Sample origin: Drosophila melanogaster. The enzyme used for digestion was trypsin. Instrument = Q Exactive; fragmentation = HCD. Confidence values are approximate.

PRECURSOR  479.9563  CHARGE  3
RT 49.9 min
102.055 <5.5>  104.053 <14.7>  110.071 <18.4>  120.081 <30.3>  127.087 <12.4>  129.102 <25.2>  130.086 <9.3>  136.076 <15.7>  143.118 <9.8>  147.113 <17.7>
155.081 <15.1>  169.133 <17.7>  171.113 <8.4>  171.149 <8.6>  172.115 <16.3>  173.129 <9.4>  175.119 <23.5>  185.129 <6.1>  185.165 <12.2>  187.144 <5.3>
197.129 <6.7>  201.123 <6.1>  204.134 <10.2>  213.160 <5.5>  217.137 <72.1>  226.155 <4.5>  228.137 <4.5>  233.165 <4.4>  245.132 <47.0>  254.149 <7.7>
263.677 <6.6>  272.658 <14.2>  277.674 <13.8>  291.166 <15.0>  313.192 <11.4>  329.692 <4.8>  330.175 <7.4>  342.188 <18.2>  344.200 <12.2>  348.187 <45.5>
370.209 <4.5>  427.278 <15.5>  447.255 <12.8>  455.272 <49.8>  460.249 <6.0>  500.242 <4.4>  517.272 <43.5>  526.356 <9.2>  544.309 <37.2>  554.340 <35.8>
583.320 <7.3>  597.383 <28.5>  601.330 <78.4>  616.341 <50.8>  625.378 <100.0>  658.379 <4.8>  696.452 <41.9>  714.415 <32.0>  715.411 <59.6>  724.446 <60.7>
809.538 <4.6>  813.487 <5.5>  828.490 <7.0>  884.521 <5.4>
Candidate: RGQLVAVIGPVGSGK
Confidence in the match: 99%
Calculated monoisotopic mass: 1436.8463 Da; Precursor mass error: +0.5 ppm; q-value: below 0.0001; Measured neutral mass: 1436.847 Da
Ion assignments:
y1	147.113
y2	204.134
y3	291.166
y4	348.187
y5	447.255
y6	544.309
y6²⁺	272.658
y7	601.330
y8	714.415
y9	813.487
y10	884.521
b3	342.188
b4	455.272
b4²⁺	228.137
b5	554.340
b5²⁺	277.674
b6	625.378
b6²⁺	313.192
b7	724.446
y1-H2O	129.102
y1-NH3	130.086
y4-H2O	330.175
y7-H2O	583.320
a4	427.278
a6	597.383
a7	696.452
internal-GP-CO	127.087
internal-VA-CO	143.118
internal-GP	155.081
internal-PV-CO	169.133
internal-VA	171.113
internal-LV-CO	185.165
internal-PV	197.129
internal-LV	213.160
internal-GPV	254.149